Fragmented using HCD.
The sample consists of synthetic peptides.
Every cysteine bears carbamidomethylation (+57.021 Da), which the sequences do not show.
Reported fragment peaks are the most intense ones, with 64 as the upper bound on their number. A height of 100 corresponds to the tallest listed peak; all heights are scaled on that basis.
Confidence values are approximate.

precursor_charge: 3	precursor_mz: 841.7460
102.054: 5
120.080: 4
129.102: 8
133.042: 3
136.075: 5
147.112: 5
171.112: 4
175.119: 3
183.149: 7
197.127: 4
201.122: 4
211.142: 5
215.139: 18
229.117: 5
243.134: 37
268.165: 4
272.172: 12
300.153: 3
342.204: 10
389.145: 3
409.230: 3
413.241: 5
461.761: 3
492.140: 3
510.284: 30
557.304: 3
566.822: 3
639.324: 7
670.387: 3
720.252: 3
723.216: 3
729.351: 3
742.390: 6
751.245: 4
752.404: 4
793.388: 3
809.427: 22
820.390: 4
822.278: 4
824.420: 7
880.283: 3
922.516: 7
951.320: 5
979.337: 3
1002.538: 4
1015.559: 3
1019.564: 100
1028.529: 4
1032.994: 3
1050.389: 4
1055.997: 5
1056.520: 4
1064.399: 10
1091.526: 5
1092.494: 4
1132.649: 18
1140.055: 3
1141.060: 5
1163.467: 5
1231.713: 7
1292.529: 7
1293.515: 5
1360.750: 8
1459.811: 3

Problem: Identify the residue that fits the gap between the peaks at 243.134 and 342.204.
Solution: Peak-to-peak difference 99.070; matches valine (V), residue mass 99.068.

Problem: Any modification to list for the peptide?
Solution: Modifications to report: none.

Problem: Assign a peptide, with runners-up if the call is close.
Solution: LEVACSDCEVEVLPLGLETHPR
Est. probability: 99%
Runners-up: nothing close

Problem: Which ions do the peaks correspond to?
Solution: 102.054 (immonium E), 133.042 (immonium C(cam)), 171.112 (internal-VA), 175.119 (y1), 183.149 (internal-LP-28), 201.122 (internal-EV-28), 211.142 (internal-LP), 215.139 (a2), 229.117 (internal-EV), 243.134 (b2), 268.165 (internal-PLG), 272.172 (y2), 300.153 (internal-EVA), 342.204 (b3), 409.230 (y3), 413.241 (b4), 461.761 (y8(2+)), 492.140 (internal-SDCE), 510.284 (y4), 566.822 (y10(2+)), 639.324 (y5), 752.404 (y6), 809.427 (y7), 922.516 (y8), 1002.538 (y9-17), 1019.564 (y9), 1055.997 (y18(2+)), 1064.399 (b9), 1091.526 (y19(2+)), 1132.649 (y10), 1141.060 (y20(2+)), 1163.467 (b10), 1231.713 (y11), 1292.529 (b11), 1360.750 (y12), 1459.811 (y13)